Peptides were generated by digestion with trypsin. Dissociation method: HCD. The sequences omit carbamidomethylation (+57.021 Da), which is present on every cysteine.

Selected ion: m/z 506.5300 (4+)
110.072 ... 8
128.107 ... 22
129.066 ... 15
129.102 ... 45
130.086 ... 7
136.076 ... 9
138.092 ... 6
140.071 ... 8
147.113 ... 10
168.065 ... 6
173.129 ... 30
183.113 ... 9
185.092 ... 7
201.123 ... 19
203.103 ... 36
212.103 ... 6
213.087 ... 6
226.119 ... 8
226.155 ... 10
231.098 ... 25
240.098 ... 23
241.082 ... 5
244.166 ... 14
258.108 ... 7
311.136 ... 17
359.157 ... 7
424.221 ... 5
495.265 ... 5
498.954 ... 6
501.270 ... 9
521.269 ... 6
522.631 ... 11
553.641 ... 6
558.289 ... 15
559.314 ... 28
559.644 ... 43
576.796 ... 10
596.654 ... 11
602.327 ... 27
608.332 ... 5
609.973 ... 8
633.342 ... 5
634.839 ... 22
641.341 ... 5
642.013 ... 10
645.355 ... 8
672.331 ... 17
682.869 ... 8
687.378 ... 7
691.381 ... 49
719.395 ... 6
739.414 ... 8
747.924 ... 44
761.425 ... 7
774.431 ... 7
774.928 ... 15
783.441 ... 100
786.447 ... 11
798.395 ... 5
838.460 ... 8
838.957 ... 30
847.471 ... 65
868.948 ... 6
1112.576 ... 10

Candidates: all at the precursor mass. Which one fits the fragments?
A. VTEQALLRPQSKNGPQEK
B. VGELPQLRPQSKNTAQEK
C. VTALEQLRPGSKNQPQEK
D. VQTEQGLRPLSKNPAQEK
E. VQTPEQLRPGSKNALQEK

It's A: VTEQALLRPQSKNGPQEK.

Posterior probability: 0.99
Ions assigned: 129.10 [y1-H2O], 130.09 [y1-NH3], 147.11 [y1], 173.13 [a2], 183.11 [b2-H2O], 201.12 [b2], 203.10 [int. TE-CO], 213.09 [int. TE-H2O], 226.12 [int. PQ], 231.10 [int. TE], 240.10 [int. EQ-H2O], 258.11 [int. EQ], 359.16 [int. TEQ], 498.95 [y13^3+], 501.27 [y4], 522.63 [y14^3+], 558.29 [y5], 608.33 [y16^3+], 634.84 [y11^2+], 642.01 [y17^3+], 672.33 [y6], 682.87 [y12-NH3^2+], 691.38 [y12^2+], 739.41 [y13-NH3^2+], 747.92 [y13^2+], 774.43 [y14-H2O^2+], 774.93 [y14-NH3^2+], 783.44 [y14^2+], 838.46 [y15-H2O^2+], 838.96 [y15-NH3^2+], 847.47 [y15^2+], 1112.58 [y10]